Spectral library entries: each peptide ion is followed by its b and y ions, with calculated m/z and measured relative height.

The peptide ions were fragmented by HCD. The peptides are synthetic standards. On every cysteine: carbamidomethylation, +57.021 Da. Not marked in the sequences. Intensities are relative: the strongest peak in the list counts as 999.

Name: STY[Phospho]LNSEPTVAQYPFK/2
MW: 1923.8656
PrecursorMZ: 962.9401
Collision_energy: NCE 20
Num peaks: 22
147.113 10 y1
391.234 190 y3
432.117 110 b3
545.201 140 b4
554.297 110 y4
659.244 140 b5
682.356 50 y5
746.276 80 b6
753.393 250 y6
852.461 30 y7
868.900 50 y14²⁺
875.318 330 b7
953.509 20 y8
1050.562 999 y9
1172.487 100 b10
1179.604 140 y10
1243.524 30 b11
1266.636 170 y11
1371.583 50 b12
1380.679 160 y12
1493.763 70 y13
1534.646 70 b13

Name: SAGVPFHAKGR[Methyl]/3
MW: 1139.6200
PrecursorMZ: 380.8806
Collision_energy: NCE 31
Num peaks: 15
159.076 220 b2
189.135 170 y1
216.098 150 b3
246.156 50 y2
291.677 659 y5²⁺
365.211 240 y6²⁺
374.251 130 y3
413.738 999 y7²⁺
445.288 360 y4
463.272 30 y8²⁺
491.783 70 y9²⁺
527.301 20 y10²⁺
582.347 390 y5
729.415 150 y6
826.468 220 y7

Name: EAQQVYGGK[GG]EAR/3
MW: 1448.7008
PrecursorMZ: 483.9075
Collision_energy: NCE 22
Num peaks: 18
175.119 20 y1
201.087 30 b2
246.156 50 y2
309.172 60 y4²⁺
337.683 110 y5²⁺
366.193 500 y6²⁺
375.199 80 y3
447.725 999 y7²⁺
457.204 20 b4
497.259 450 y8²⁺
538.262 190 b9²⁺
556.273 30 b5
561.289 320 y9²⁺
625.318 90 y10²⁺
660.836 20 y11²⁺
674.358 30 y5
731.379 120 y6
894.443 50 y7

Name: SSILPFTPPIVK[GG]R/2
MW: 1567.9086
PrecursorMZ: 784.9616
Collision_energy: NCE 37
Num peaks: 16
175.071 30 b2
175.119 40 y1
288.155 180 b3
401.239 20 b4
412.261 200 y6²⁺
417.257 20 y2
462.785 10 y7²⁺
516.325 30 y3
629.409 10 y4
726.462 180 y5
823.515 729 y6
924.562 210 y7
1071.631 130 y8
1152.666 20 b11
1168.684 999 y9
1281.768 30 y10

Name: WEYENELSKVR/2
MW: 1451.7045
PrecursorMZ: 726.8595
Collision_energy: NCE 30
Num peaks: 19
175.119 155 y1
274.187 84 y2
316.129 591 b2
402.282 70 y3
423.246 42 y7²⁺
479.193 84 b3
487.767 14 y8²⁺
489.314 183 y4
569.299 718 y9²⁺
602.398 239 y5
608.235 28 b4
633.820 211 y10²⁺
731.441 155 y6
845.484 450 y7
851.321 28 b6
974.527 422 y8
1137.590 999 y9
1266.632 183 y10
1278.600 28 b10

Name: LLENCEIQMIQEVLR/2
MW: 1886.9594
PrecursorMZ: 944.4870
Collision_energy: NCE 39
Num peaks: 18
175.119 400 y1
227.175 420 b2
288.203 210 y2
356.218 70 b3
387.271 280 y3
470.261 160 b4
516.314 210 y4
630.292 100 b5
644.373 470 y5
757.457 470 y6
759.334 40 b6
888.497 699 y7
1016.556 999 y8
1129.640 609 y9
1258.682 350 y10
1418.713 210 y11
1532.756 130 y12
1661.799 60 y13

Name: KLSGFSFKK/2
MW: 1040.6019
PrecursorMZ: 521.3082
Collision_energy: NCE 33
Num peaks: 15
147.113 270 y1
242.186 111 b2
275.208 174 y2
329.218 16 b3
422.276 79 y3
457.261 32 y8²⁺
509.308 95 y4
533.308 48 b5
620.340 48 b6
656.377 32 y5
713.398 143 y6
767.409 127 b7
800.430 999 y7
895.504 206 b8
913.514 602 y8

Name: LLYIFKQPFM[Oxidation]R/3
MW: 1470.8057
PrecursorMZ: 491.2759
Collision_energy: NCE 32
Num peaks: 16
175.119 120 y1
227.175 470 b2
283.641 50 y4²⁺
322.154 30 y2
390.239 140 b3
411.718 210 y6²⁺
469.223 60 y3
485.252 450 y7²⁺
541.794 190 y8²⁺
566.276 999 y4
623.326 400 y9²⁺
679.868 80 y10²⁺
694.334 529 y5
822.429 240 y6
969.497 290 y7
1082.582 30 y8

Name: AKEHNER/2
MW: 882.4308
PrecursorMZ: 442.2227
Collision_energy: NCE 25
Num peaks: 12
175.119 100 y1
200.139 260 b2
278.135 30 y4²⁺
304.162 10 y2
329.182 100 b3
342.657 110 y5²⁺
406.704 360 y6²⁺
418.204 130 y3
466.241 60 b4
555.263 440 y4
684.306 999 y5
709.326 40 b6

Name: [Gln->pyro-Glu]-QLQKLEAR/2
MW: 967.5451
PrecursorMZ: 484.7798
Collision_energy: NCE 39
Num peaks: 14
175.119 290 y1
225.123 150 b2
246.156 440 y2
308.692 80 y5²⁺
353.182 140 b3
372.722 10 y6²⁺
375.199 569 y3
429.264 10 y7²⁺
481.277 20 b4
488.283 999 y4
594.361 70 b5
616.378 539 y5
723.404 10 b6
744.436 70 y6

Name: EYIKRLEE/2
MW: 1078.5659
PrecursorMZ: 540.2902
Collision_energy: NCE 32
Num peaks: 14
148.060 120 y1
293.113 270 b2
337.695 60 y5²⁺
394.237 280 y6²⁺
402.242 30 b6²⁺
466.764 330 b7²⁺
475.769 360 y7²⁺
546.288 400 y4
674.383 999 y5
690.393 40 b5
787.467 879 y6
803.477 40 b6
932.520 60 b7
950.531 70 y7

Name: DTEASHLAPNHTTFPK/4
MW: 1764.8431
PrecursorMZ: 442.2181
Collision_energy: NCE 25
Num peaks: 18
147.113 162 y1
217.082 485 b2
244.166 323 y2
365.698 206 y6²⁺
421.560 264 y11³⁺
450.570 176 y12³⁺
471.246 382 y8²⁺
474.249 514 y13³⁺
492.282 132 y4
506.764 191 y9²⁺
517.263 999 y14³⁺
550.946 118 y15³⁺
563.306 132 y10²⁺
593.329 294 y5
631.836 73 y11²⁺
675.352 88 y12²⁺
710.870 88 y13²⁺
941.484 73 y8

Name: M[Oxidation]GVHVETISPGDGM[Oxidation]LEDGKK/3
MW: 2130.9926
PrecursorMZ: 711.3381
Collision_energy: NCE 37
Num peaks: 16
147.113 939 y1
304.133 170 b3
332.229 529 y3
441.191 420 b4
447.256 430 y4
540.260 370 b5
576.299 559 y5
581.774 579 y11²⁺
669.302 410 b6
689.383 450 y6
770.350 999 b7
883.434 669 b8
893.440 230 y8
970.466 440 b9
1065.488 340 y10
1162.541 410 y11